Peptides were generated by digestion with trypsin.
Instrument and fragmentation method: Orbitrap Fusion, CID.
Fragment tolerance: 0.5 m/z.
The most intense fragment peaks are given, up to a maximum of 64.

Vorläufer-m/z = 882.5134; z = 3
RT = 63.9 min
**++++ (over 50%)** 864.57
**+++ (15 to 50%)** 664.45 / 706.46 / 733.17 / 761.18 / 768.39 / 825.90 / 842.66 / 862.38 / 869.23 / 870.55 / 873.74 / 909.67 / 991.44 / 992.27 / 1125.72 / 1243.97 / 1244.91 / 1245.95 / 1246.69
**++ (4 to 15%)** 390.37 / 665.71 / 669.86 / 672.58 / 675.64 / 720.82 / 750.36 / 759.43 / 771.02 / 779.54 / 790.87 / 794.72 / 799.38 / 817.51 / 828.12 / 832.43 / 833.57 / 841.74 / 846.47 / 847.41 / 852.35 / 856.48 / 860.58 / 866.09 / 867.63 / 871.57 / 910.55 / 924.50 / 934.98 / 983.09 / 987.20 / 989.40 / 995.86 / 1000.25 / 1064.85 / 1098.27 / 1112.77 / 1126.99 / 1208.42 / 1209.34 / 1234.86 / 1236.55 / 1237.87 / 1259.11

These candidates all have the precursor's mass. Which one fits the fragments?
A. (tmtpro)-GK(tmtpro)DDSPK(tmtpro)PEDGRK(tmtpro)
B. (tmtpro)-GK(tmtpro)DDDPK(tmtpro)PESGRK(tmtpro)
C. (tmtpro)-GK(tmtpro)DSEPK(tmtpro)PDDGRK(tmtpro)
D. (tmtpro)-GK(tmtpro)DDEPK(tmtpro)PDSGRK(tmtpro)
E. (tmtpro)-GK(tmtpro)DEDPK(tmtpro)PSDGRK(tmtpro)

It is C, (tmtpro)-GK(tmtpro)DSEPK(tmtpro)PDDGRK(tmtpro).

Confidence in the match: almost certain
Marked peaks: 664.45 = y3, 779.54 = y4, 390.37 = y4++, 761.18 = y8++, 825.90 = y9++, 869.23 = y10++, 794.72 = b2, 909.67 = b3, 1125.72 = b5, 828.12 = b7++, 1098.27 = b12++, 867.63 = b8-H2O++, 991.44 = y6 or b10++, 910.55 = b3 M+1